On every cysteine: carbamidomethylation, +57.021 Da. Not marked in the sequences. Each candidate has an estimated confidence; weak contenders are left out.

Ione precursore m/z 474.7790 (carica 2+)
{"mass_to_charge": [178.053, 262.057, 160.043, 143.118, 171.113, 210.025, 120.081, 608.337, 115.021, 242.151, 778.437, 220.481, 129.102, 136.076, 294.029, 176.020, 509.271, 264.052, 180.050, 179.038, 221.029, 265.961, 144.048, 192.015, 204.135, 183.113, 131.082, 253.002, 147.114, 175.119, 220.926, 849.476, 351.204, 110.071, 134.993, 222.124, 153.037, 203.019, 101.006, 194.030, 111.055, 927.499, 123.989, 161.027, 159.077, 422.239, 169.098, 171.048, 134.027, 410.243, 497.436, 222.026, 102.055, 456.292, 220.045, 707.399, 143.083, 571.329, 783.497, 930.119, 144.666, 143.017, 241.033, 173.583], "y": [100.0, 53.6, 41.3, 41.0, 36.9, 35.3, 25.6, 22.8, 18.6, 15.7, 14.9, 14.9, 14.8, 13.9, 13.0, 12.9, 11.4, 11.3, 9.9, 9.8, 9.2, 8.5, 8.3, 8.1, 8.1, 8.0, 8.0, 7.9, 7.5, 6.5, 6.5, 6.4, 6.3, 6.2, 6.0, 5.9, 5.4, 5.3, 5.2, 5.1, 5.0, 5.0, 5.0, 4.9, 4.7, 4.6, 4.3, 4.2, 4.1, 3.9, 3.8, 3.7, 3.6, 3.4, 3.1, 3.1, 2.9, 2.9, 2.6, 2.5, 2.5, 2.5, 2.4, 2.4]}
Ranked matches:
1. VAAVVSAFGK: 99%
Modified residues: none
Chemical formula: C44H73N11O12
Calculated mass: 947.5440 Da
Precursor error: -0.6 ppm
Bond coverage: 9 of 9
Precursor neutral mass: 947.543 Da
Order not fixed by the main ion series: none
Labelled peaks: 120.08 immonium F | 129.10 y1-H2O | 143.12 a2 | 147.11 y1 | 171.11 b2 | 204.14 y2 | 242.15 b3 | 351.20 y3 | 422.24 y4 | 509.27 y5 | 608.34 y6 | 707.40 y7 | 778.44 y8 | 849.48 y9

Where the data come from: Digestion enzyme: trypsin. The data come from Orbitrap Fusion. Note that fragments of known charge are reported as if singly charged.